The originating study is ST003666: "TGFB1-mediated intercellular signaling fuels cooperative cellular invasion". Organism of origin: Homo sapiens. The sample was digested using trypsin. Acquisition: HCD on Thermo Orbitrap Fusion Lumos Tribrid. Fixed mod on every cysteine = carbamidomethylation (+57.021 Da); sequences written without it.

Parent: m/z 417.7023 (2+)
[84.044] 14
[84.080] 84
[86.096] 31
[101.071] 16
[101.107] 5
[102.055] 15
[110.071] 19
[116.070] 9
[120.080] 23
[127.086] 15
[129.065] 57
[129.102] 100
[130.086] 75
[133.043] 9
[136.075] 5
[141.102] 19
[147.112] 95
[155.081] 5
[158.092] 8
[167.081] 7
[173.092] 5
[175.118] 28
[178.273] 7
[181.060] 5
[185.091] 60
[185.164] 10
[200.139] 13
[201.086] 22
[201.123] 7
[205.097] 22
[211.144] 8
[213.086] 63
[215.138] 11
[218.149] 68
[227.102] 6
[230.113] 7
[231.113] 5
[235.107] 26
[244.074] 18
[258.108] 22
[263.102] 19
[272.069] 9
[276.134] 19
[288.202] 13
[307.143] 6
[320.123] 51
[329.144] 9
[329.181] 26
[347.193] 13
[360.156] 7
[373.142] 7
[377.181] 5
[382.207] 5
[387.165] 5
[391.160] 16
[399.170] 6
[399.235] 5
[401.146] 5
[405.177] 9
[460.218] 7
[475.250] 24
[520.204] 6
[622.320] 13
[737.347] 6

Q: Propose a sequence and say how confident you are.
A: PDFGAEAK (prob. 99%)

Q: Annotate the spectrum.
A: [(84.044, "E-18 immonium"), (84.080, "K-17 immonium"), (101.107, "K immonium"), (102.055, "E immonium"), (120.080, "F immonium"), (129.102, "y1-18"), (130.086, "y1-17"), (147.112, "y1"), (185.091, "a2"), (200.139, "y2-18"), (201.123, "y2-17"), (213.086, "b2"), (218.149, "y2"), (258.108, "internal GAE"), (276.134, "internal FGA"), (320.123, "internal DFG"), (329.144, "internal GAEA"), (329.181, "y3-18"), (347.193, "y3"), (360.156, "b3"), (391.160, "internal DFGA"), (399.170, "b4-18"), (405.177, "internal FGAE"), (475.250, "y5"), (622.320, "y6"), (737.347, "y7")]

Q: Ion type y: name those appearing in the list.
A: y1, y2, y3, y5, y6 and y7.